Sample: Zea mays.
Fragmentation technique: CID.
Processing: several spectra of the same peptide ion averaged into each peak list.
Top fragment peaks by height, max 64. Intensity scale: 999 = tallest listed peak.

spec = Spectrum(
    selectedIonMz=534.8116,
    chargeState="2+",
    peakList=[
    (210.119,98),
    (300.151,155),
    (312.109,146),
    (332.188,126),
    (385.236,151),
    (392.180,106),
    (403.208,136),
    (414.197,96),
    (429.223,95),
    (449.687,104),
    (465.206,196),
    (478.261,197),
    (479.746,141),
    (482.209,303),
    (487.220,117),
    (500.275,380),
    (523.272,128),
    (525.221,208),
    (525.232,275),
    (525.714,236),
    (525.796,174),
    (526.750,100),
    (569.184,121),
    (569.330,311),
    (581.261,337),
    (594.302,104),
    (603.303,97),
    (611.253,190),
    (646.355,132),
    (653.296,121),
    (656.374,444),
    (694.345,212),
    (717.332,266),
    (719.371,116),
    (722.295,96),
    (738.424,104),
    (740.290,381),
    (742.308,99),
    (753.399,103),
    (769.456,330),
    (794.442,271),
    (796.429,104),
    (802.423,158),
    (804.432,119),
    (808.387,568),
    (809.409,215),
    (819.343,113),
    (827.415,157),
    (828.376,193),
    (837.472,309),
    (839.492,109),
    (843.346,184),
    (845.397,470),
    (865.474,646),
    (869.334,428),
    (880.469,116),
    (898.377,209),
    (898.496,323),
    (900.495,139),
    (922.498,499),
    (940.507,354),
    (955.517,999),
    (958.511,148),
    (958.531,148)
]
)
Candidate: LGELRPAGAGK (confidence 99%)
Bonds covered: 9 of 10 | Residues the ladder does not order: P6-A7
Identified fragments: {"332.188": "y4", "500.275": "y6", "656.374": "y7", "769.456": "y8", "898.496": "y9", "955.517": "y10", "478.261": "y10++", "300.151": "b3", "569.330": "b5", "794.442": "b8", "865.474": "b9", "922.498": "b10", "837.472": "a9", "525.796": "p-H2O++"}